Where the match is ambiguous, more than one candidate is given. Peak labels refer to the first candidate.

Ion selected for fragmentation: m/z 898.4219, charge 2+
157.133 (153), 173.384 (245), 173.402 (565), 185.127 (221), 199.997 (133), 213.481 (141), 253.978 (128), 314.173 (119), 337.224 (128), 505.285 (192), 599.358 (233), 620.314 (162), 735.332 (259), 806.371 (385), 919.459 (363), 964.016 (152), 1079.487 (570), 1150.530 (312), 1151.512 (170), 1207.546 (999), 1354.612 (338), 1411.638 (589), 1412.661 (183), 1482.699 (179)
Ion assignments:
505.285  y5
620.314  y6 +D
735.332  y7 +D
806.371  y8 +A
919.459  y9 +L
1079.487  y10 +C[Carbamidomethyl]
1150.530  y11 +A
1207.546  y12 +G
1354.612  y13 +F
1411.638  y14 +G
1482.699  y15 +A
185.127  b2 +LA
314.173  b3 +E
157.133  a2
Shortlist:
#1 LAEAGFGAC[Carbamidomethyl]LADDMGLGK (99%)
PTMs: carbamidomethylation on C9
Elemental formula: C76H122N20O26S2
Calculated monoisotopic mass: 1794.8281 Da
Matched intensity: 70%
From protein: RNA polymerase-associated protein RapA (rapA, A0A0D8FVN3)
Protein positions: 888-905
Taxon: Ferrimicrobium acidiphilum
Precursor neutral mass: 1794.829 Da

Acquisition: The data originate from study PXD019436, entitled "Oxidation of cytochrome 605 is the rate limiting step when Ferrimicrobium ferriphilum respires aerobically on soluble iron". Derived from Ferrimicrobium acidiphilum DSM 19497. The sample: run type: fraction series; strain: DSM 19497; material: cells; fraction: basic reverse phase fraction 10. The digesting enzyme was trypsin. MS2 spectra: HCD, acquired on Orbitrap Fusion.